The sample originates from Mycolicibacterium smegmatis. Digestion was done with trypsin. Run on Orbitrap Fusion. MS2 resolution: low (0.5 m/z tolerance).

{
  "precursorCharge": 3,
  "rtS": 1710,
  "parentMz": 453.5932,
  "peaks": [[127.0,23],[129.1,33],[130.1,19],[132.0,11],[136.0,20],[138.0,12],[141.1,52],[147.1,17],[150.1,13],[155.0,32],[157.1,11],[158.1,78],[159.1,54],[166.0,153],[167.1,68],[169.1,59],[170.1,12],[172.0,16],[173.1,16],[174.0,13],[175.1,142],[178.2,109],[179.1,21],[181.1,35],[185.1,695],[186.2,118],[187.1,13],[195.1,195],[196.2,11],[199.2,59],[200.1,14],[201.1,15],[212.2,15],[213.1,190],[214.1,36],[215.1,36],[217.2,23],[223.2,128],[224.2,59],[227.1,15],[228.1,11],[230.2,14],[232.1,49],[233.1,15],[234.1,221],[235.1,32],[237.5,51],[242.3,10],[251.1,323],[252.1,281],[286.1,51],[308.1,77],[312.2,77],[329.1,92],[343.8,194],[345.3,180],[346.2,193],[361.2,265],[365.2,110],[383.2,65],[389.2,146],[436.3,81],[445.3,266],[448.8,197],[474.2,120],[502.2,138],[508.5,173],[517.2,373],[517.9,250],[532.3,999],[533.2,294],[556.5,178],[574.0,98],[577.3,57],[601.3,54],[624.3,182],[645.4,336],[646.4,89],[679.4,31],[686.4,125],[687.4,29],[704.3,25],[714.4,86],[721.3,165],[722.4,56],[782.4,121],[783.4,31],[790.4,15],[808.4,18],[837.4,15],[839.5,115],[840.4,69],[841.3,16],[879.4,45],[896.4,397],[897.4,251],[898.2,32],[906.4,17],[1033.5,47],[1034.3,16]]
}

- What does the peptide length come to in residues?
  Residues: 13.

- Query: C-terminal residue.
  Arginine, i.e. R.

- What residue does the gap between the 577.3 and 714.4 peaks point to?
  For a gap of 137.1, the match is histidine (H), with residue mass 137.1.

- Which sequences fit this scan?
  {"LVLHGGHISVNGR": "99%"}

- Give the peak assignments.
  158.1 y1-NH3 | 175.1 y1 | 185.1 a2 | 195.1 b2-H2O | 213.1 b2 | 223.2 y4^2 or b4-H2O^2 | 232.1 y2 | 308.1 b3-H2O | 329.1 y3-NH3 | 345.3 y10^3 | 346.2 y3 | 445.3 y4 | 448.8 y9^2 or b9-H2O^2 | 502.2 b5-H2O | 517.2 y10^2 | 532.3 y5 | 533.2 y5 M+1 | 574.0 y11^2 | 577.3 b6 | 645.4 y6 | 646.4 y6 M+1 | 714.4 b7 | 782.4 y7 | 783.4 y7 M+1 | 839.5 y8 | 840.4 y8 M+1 | 879.4 y9-NH3 | 896.4 y9 | 897.4 y9 M+1 | 1033.5 y10 | 1034.3 y10 M+1

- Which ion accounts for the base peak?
  That peak, m/z 532.3, is y5: the last 5 residues (SVNGR), charge 1+.

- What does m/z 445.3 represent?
  Identity of m/z 445.3: y4 - the last 4 residues (VNGR), charge 1+.

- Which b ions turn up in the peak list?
  b2, b6 and b7.